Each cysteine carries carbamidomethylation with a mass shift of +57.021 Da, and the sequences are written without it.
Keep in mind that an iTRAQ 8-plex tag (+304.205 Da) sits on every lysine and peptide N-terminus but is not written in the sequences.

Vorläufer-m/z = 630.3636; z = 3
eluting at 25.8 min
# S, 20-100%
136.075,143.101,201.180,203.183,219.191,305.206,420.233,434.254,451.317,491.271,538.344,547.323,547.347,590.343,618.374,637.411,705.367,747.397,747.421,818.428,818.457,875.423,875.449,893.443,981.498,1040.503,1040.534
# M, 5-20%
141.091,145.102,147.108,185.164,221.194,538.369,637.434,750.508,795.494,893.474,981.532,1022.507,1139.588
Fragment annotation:
b(1)+	420.23
y(1)+	451.32
b(2)+	491.27
y(2)+	538.34
b(3)+	590.34
y(3)+	637.41
b(4)+	705.37
y(4)+	750.51
b(6)-H2O+	875.45
b(6)+	893.44
b(7)-H2O+	1022.51
b(7)+	1040.53
b(8)+	1139.59
Possible identities:
- DAVDTSFVLVSK, probability 99%
PTMs: only the fixed ones
Molecular formula: C71[13C]14H141N19[15N]2O26
Bonds covered: 10 of 11
Neutral mass: 1888.069 Da

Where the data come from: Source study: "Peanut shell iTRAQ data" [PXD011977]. Biological source: Arachis hypogaea. Experimental condition: run type: fraction series; material: shell; extract: high-pH reversed-phase peptide fraction; itraq channels: mixed treatment conditions. Proteolytic enzyme: trypsin. Data were collected on TripleTOF 5600.